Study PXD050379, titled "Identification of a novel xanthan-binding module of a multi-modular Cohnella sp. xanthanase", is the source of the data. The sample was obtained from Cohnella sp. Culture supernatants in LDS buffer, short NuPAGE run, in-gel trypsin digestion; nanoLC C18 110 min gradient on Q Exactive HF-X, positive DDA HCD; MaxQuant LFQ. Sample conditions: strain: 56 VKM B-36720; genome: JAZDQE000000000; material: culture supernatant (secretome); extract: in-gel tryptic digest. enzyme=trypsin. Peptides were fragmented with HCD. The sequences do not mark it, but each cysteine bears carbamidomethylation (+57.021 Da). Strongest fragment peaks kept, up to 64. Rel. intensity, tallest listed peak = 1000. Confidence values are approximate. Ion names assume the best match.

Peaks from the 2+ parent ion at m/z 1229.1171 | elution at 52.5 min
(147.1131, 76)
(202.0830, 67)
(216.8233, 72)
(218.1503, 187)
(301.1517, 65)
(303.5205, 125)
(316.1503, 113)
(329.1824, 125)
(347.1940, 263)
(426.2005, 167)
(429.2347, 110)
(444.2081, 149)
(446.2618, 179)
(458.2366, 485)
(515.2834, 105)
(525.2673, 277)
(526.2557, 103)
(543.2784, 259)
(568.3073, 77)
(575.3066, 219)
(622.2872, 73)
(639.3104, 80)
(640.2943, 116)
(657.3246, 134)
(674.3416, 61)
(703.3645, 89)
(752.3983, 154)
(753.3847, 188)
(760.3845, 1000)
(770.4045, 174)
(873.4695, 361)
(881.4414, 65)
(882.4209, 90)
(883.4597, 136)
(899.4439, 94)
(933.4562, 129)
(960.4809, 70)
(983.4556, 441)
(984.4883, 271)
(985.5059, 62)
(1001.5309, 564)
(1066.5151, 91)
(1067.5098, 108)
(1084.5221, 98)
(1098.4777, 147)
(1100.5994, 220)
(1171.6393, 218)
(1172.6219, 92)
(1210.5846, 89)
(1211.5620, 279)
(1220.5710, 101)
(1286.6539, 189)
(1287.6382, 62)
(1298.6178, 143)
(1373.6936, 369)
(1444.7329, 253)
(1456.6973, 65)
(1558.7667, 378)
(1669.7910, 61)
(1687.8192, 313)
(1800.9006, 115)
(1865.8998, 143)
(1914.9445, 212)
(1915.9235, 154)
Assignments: y(1) = 147.1131, y(2) = 218.1503, y(3) = 347.1940, y(4) = 446.2618, y(5) = 575.3066, y(6) = 703.3645, y(7) = 760.3845, y(8) = 873.4695, y(9) = 1001.5309, y(10) = 1100.5994, y(11) = 1171.6393, y(12) = 1286.6539, y(13) = 1373.6936, y(14) = 1444.7329, y(15) = 1558.7667, y(16) = 1687.8192, y(17) = 1800.9006, y(18) = 1914.9445, b(4) = 444.2081, b(5) = 543.2784, b(6) = 657.3246, b(7) = 770.4045, b(8) = 899.4439, b(10) = 1084.5221, b(14) = 1456.6973, y(3)-H2O = 329.1824, y(4)-NH3 = 429.2347, y(16)-H2O = 1669.7910, b(4)-H2O = 426.2005, b(5)-H2O = 525.2673, b(5)-NH3 = 526.2557, b(6)-H2O = 639.3104, b(6)-NH3 = 640.2943, b(7)-H2O = 752.3983, b(7)-NH3 = 753.3847, b(8)-H2O = 881.4414, b(8)-NH3 = 882.4209, b(10)-H2O = 1066.5151, b(10)-NH3 = 1067.5098, b(18)-NH3 = 1865.8998, a(5) = 515.2834, internal SN = 202.0830, internal SNV = 301.1517
Peptide candidates:
1. ELSNVNLENASDAVQIGQEVEAK (0.99)
Formula: C102H169N29O41
Calculated monoisotopic mass: 2456.2031 Da
Intensity explained: 72%
Order not fixed by the main ion series: E1-N4